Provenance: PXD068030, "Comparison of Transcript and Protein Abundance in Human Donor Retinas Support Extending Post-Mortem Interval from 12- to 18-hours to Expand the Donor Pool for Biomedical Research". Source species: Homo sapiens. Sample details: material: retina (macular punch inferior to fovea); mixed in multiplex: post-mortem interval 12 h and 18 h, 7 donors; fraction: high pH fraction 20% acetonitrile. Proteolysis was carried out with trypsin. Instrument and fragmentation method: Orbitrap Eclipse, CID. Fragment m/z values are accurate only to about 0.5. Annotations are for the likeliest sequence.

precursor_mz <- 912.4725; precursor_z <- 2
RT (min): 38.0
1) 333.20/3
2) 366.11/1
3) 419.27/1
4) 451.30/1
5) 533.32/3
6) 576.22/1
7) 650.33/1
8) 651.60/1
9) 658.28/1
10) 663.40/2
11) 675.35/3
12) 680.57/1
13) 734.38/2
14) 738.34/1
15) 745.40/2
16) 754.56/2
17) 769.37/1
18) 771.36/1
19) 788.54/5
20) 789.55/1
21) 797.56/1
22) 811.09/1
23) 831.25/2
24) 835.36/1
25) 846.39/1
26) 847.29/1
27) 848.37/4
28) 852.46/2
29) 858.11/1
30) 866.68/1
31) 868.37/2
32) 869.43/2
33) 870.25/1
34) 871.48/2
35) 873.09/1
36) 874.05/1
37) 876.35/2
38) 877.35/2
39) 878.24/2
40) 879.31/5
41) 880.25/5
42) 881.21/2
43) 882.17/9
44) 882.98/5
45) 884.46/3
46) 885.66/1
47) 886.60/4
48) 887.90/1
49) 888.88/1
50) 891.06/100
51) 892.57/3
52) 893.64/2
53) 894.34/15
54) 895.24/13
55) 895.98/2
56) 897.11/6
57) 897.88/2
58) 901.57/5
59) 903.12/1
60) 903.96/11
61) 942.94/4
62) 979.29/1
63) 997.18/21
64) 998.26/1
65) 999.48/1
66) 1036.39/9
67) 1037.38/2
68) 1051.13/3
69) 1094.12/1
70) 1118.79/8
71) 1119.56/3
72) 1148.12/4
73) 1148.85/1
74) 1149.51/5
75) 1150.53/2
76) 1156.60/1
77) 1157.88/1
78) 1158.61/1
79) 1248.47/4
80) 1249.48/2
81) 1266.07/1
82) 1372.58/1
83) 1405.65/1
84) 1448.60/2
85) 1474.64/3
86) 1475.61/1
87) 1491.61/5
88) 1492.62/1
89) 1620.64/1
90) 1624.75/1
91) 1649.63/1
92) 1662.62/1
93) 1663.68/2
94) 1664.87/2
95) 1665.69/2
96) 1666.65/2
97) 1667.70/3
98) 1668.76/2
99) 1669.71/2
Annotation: 333.20 (y3 +SAR), 1036.39 (y10), 1248.47 (y12 +VI), 788.54 (b4), 1491.61 (b11), 1474.64 (b11-17), 789.55 (b4 isotope), 1037.38 (y10 isotope), 1249.48 (y12 isotope), 1475.61 (b11-17 isotope), 1492.62 (b11 isotope)
Putative peptide: [TMTpro]-NR[Deamidated]VIGSGC[Carbamidomethyl]NLDSAR
How sure: 0.25
Alternative assignments: [TMTpro]-N[Deamidated]RVIGSGC[Carbamidomethyl]NLDSAR, probability 0.15; none of these, probability 0.60
Same sequence; the site is what is uncertain.
Observed mass: 1822.930 Da